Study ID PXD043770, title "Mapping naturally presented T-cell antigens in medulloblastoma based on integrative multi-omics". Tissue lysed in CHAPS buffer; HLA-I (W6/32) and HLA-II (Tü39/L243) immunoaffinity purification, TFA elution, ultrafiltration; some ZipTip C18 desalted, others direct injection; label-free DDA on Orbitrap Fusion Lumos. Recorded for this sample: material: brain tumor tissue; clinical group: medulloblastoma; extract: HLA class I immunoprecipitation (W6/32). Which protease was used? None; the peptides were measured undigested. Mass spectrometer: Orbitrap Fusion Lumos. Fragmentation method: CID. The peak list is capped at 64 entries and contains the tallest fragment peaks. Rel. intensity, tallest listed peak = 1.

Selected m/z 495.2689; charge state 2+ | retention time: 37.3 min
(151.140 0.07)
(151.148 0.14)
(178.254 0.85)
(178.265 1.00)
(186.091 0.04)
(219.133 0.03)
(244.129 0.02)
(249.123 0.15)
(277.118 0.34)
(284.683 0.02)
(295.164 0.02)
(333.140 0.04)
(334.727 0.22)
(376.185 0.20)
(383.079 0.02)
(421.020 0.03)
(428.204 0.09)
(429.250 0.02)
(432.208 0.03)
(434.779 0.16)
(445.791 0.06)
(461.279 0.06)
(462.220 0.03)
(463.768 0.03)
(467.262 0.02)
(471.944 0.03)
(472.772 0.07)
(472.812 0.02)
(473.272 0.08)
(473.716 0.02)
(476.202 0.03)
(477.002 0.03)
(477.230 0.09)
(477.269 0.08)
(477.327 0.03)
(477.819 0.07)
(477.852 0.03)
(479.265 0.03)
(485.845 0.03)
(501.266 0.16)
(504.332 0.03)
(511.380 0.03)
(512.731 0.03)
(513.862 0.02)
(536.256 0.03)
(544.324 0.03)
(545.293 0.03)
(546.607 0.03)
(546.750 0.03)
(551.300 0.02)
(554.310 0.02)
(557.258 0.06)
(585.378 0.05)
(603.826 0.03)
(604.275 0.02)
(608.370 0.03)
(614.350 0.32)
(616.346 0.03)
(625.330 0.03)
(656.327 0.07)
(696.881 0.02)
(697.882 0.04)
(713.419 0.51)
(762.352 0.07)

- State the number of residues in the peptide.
  It contains 8 residues.

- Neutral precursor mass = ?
  The expression (m/z − 1.00728) × 2 evaluates to 988.523 Da.

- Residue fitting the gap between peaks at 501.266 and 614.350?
  Taking the difference yields 113.084, in agreement with leucine or isoleucine (L/I), residue mass 113.084.

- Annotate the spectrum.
  713.419 -> y6, 277.118 -> b2, 614.350 -> y5, 376.185 -> b3, 501.266 -> y4, 249.123 -> a2, 244.129 -> y2

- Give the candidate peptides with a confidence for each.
  * FEVIEKPQ [0.85]
* other [0.15]